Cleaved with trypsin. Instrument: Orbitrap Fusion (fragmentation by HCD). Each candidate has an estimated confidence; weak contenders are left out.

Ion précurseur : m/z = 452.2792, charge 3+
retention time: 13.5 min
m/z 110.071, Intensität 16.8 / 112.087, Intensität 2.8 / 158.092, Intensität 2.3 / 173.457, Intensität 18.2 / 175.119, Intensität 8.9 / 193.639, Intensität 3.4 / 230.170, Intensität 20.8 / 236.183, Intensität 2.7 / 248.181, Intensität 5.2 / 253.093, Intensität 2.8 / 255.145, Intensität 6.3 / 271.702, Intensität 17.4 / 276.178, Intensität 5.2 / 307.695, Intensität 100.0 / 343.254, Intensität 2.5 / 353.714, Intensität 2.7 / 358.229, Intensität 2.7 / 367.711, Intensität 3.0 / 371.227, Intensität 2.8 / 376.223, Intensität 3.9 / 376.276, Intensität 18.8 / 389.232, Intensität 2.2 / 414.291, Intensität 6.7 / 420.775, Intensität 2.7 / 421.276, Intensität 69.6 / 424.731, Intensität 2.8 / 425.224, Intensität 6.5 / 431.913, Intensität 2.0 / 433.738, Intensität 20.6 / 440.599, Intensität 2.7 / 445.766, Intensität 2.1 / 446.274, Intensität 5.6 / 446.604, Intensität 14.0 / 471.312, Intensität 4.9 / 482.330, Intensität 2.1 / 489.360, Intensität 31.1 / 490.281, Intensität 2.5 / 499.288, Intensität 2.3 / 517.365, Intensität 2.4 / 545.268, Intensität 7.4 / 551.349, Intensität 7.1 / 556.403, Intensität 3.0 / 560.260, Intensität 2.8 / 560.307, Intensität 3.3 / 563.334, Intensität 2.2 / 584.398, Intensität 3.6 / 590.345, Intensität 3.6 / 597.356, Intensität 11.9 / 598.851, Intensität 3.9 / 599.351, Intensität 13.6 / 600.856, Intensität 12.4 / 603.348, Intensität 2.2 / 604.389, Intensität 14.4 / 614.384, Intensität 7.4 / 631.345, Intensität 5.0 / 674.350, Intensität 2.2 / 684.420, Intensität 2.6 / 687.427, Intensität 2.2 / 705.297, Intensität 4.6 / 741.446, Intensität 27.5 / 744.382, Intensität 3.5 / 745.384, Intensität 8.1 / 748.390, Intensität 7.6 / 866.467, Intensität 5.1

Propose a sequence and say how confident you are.
(tmt)-RLDHDLK(tmt), 99%

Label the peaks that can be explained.
y1: 376.28
y2: 489.36
y3: 604.39
y4: 741.45
y4²⁺: 371.23
b1²⁺: 193.64
b3: 614.38
b3²⁺: 307.70
b4²⁺: 376.22
b5: 866.47
b5²⁺: 433.74
b6²⁺: 490.28
b2-NH3: 482.33
b3-NH3: 597.36
b4-NH3²⁺: 367.71
b5-H2O²⁺: 424.73
b5-NH3²⁺: 425.22
prec-H2O³⁺: 446.27
prec-NH3³⁺: 446.60
internal DH: 253.09
imm. H: 110.07
imm. R-NH3: 112.09
intact tag: 230.17

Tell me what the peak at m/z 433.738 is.
The peak at m/z 433.738 is assigned to b5²⁺, which represents the first 5 residues (RLDHD), charge 2+.

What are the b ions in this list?
b1, b3, b4, b5 and b6.